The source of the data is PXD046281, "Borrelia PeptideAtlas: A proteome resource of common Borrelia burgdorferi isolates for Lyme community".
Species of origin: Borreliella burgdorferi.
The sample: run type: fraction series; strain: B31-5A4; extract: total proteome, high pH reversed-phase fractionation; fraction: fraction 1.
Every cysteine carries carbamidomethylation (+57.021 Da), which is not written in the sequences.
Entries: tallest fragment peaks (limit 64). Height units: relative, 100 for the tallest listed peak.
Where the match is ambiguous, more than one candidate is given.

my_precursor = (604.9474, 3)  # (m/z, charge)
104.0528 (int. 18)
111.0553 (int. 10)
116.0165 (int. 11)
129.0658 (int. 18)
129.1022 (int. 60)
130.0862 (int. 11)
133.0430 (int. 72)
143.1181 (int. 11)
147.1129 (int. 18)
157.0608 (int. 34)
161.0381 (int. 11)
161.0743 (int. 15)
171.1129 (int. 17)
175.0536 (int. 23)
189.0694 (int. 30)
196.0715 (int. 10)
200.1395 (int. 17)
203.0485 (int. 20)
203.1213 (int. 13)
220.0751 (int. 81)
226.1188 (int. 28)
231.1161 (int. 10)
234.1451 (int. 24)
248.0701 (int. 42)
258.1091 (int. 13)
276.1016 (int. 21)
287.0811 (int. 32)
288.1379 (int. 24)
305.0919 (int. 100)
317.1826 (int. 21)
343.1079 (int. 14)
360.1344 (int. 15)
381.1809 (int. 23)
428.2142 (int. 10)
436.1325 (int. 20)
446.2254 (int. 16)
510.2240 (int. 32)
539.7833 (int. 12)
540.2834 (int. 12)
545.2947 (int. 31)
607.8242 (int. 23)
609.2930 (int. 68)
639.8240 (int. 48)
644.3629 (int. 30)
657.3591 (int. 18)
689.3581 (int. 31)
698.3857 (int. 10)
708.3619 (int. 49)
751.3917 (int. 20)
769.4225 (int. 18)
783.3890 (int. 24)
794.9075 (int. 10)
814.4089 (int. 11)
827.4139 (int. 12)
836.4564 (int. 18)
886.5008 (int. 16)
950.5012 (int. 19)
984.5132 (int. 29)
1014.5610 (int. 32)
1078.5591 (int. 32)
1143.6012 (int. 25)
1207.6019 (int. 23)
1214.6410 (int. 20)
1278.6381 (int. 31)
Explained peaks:
b3: 305.0919
a2: 220.0751
a1: 133.0430
y5: 609.2930
y1-H2O: 129.1022
y6: 708.3619
y12++: 639.8240
b2: 248.0701
y10: 1078.5591
b3-H2O: 287.0811
y10-CH4SO: 1014.5610
y4: 510.2240
y13++: 689.3581
y12: 1278.6381
y5-CH4SO: 545.2947
GM internal: 189.0694
y6-CH4SO: 644.3629
y11-CH4SO: 1143.6012
GMV internal: 288.1379
y2: 234.1451
y15++: 783.3890
y11: 1207.6019
y3: 381.1809
y12-CH4SO++: 607.8242
y3-CH4SO: 317.1826
SGM internal: 276.1016
b4: 436.1325
y12-CH4SO: 1214.6410
y15-CH4SO++: 751.3917
y8: 950.5012
Imm-M: 104.0528
y13-CH4SO++: 657.3591
y7: 836.4564
GA internal: 129.0658
y1: 147.1129
VA internal: 171.1129
y4-CH4SO: 446.2254
y8-CH4SO: 886.5008
GM-CO internal: 161.0743
AEG internal: 258.1091
MV-CO internal: 203.1213
y10++ isotope: 540.2834
y10++: 539.7833
VA-CO internal: 143.1181
y1-NH3: 130.0862
MV internal: 231.1161
Match: CSGMVAEGANKVVEM(ox)SK (near certain, 99%)
Share of listed intensity explained: 82%
Cleavages seen: 14 of 16
Stretches of unproven order: C1-S2, G8-A9